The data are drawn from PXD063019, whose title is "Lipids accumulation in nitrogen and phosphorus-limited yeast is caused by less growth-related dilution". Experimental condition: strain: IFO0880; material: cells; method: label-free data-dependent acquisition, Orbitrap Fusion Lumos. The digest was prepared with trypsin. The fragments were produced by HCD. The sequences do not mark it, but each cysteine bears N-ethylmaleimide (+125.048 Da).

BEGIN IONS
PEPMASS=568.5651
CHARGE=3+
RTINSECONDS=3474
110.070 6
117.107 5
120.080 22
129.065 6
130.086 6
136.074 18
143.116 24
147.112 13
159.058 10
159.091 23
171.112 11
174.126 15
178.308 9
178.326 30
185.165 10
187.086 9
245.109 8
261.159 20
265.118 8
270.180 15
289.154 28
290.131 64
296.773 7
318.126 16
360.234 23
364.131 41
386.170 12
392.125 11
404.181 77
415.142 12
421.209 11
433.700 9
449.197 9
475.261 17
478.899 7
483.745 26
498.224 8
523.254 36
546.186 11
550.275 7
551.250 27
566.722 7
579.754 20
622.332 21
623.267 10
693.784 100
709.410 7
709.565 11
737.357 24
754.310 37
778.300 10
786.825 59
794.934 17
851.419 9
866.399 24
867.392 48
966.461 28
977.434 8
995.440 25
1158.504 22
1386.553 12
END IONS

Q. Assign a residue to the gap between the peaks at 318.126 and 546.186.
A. For a gap of 228.060, the match is cysteine (C) with N-ethylmaleimide, with residue mass 228.057.

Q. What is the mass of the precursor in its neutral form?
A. From (m/z − 1.00728) × 3 we get 1702.673 Da.

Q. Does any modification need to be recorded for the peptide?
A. Modifications to report: none.

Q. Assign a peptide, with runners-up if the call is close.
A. {"MWCYEEDFDGRK": "99%"}

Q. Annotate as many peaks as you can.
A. y_1+ = 147.112; y_3+ = 360.234; y_4+ = 475.261; y_5+ = 622.332; y_6+ = 737.357; y_7+ = 866.399; y_7++ = 433.700; y_8+ = 995.440; y_8++ = 498.224; y_9+ = 1158.504; y_9++ = 579.754; y_10+ = 1386.553; y_10++ = 693.784; y_11++ = 786.825; b_2+ = 318.126; b_3+ = 546.186; y_1-NH3+ = 130.086; y_8-H2O+ = 977.434; y_11-NH3++ = 778.300; a_2+ = 290.131; CY-CO internal = 364.131; CY internal = 392.125; WC internal = 415.142; F immonium = 120.080; Y immonium = 136.074; W immonium = 159.091
Likely interfering peptide: GIVIMMTDEK (2+), giving b_2+ = 171.112; b_3+ = 270.180; y_5+ = 623.267; y_6+ = 754.310; y_7+ = 867.392; y_8+ = 966.461